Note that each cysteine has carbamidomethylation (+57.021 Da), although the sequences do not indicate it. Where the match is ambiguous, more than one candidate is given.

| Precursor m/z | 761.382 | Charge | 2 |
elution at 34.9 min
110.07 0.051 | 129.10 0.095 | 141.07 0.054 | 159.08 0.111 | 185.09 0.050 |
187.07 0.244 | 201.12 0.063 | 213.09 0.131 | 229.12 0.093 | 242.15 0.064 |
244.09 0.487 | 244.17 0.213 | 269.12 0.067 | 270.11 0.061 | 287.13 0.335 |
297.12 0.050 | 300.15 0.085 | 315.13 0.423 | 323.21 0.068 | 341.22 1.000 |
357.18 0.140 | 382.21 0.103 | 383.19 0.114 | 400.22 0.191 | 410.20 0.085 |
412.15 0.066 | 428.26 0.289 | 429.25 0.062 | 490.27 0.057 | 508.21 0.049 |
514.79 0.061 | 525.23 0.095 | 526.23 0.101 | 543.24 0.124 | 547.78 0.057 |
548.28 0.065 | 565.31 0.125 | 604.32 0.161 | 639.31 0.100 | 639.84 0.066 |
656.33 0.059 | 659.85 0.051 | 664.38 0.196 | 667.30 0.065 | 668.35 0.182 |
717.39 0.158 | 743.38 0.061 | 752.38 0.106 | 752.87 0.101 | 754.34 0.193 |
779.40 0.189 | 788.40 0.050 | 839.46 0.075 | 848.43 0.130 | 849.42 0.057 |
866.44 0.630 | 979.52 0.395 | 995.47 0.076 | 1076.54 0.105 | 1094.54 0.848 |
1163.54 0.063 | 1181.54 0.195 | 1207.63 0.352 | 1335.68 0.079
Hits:
1) GEGALDLSDVHSPPK (0.99)
Modifications: none; Elemental formula: C65H104N18O24; Theoretical neutral mass: 1520.7471 Da; Explained intensity: 80%; Bond coverage: 12 of 14; Observed mass: 1520.749 Da; Order not shown by the fragments: G1-E2, P14-K15
Fragment ions:
110.07 0.051 = imm(H) | 129.10 0.095 = y1-H2O | 141.07 0.054 = n/a | 159.08 0.111 = a2 | 185.09 0.050 = int. SP |
187.07 0.244 = b2 | 201.12 0.063 = int. LS | 213.09 0.131 = n/a | 229.12 0.093 = int. LD | 242.15 0.064 = int. GAL |
244.09 0.487 = b3 | 244.17 0.213 = y2 | 269.12 0.067 = n/a | 270.11 0.061 = n/a | 287.13 0.335 = a4 |
297.12 0.050 = b4-H2O | 300.15 0.085 = int. ALD | 315.13 0.423 = b4 | 323.21 0.068 = y3-H2O | 341.22 1.000 = y3 |
357.18 0.140 = int. GALD | 382.21 0.103 = n/a | 383.19 0.114 = n/a | 400.22 0.191 = n/a | 410.20 0.085 = n/a |
412.15 0.066 = n/a | 428.26 0.289 = y4 | 429.25 0.062 = n/a | 490.27 0.057 = y9++ | 508.21 0.049 = n/a |
514.79 0.061 = n/a | 525.23 0.095 = b6-H2O | 526.23 0.101 = n/a | 543.24 0.124 = b6 | 547.78 0.057 = y10++ |
548.28 0.065 = y5-NH3 | 565.31 0.125 = y5 | 604.32 0.161 = y11++ | 639.31 0.100 = n/a | 639.84 0.066 = y12++ |
656.33 0.059 = b7 | 659.85 0.051 = n/a | 664.38 0.196 = y6 | 667.30 0.065 = n/a | 668.35 0.182 = y13++ |
717.39 0.158 = n/a | 743.38 0.061 = n/a | 752.38 0.106 = n/a | 752.87 0.101 = prec-NH3++ | 754.34 0.193 = n/a |
779.40 0.189 = y7 | 788.40 0.050 = n/a | 839.46 0.075 = n/a | 848.43 0.130 = y8-H2O | 849.42 0.057 = y8-NH3 |
866.44 0.630 = y8 | 979.52 0.395 = y9 | 995.47 0.076 = n/a | 1076.54 0.105 = y10-H2O | 1094.54 0.848 = y10 |
1163.54 0.063 = b12-H2O | 1181.54 0.195 = b12 | 1207.63 0.352 = y11 | 1335.68 0.079 = y13

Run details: Organism: Homo sapiens. Fragmentation technique: HCD.